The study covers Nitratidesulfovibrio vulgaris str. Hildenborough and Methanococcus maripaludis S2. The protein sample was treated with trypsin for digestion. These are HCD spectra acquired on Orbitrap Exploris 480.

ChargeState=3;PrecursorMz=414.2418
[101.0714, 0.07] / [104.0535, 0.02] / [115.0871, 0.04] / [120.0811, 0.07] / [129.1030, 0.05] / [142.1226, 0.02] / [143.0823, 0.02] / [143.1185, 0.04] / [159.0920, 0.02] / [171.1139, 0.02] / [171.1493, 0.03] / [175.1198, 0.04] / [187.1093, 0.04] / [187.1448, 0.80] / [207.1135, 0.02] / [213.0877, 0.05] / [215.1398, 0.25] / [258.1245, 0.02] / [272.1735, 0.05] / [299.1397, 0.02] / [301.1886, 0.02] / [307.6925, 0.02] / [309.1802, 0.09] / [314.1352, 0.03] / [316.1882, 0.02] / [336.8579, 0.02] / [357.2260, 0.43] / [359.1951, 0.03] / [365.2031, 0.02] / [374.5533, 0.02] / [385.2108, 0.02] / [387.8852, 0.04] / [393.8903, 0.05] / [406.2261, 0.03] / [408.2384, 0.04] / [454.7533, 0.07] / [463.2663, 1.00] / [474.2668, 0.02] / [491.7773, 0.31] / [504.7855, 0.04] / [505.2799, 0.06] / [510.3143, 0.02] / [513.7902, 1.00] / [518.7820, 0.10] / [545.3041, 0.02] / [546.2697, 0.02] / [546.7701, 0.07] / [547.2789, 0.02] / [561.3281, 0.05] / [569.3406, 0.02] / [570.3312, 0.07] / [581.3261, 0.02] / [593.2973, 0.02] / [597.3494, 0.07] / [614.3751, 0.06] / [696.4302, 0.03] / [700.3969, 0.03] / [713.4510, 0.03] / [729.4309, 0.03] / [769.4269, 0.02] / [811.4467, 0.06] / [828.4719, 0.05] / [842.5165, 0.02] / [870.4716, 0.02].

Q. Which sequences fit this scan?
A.
  TLTPDVSVRPR | 99%

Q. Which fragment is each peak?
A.
175.1198	y1
187.1093	VS internal
187.1448	a2
213.0877	PD internal
215.1398	b2
272.1735	y2
307.6925	y5++
309.1802	y8+++
314.1352	TPD internal
316.1882	b3
357.2260	y6++
406.2261	y7-NH3++
408.2384	precursor-H2O+++
454.7533	y8-NH3++
463.2663	y8++
504.7855	y9-H2O++
505.2799	y9-NH3++
510.3143	y4-NH3
513.7902	y9++
561.3281	y10-H2O++
570.3312	y10++
597.3494	y5-NH3
614.3751	y5
713.4510	y6
811.4467	y7-NH3
828.4719	y7
Another precursor seems to contribute: IREGLEAEGLR (3+), giving y4 474.2668, y5 545.3041, b5 569.3406, b7 769.4269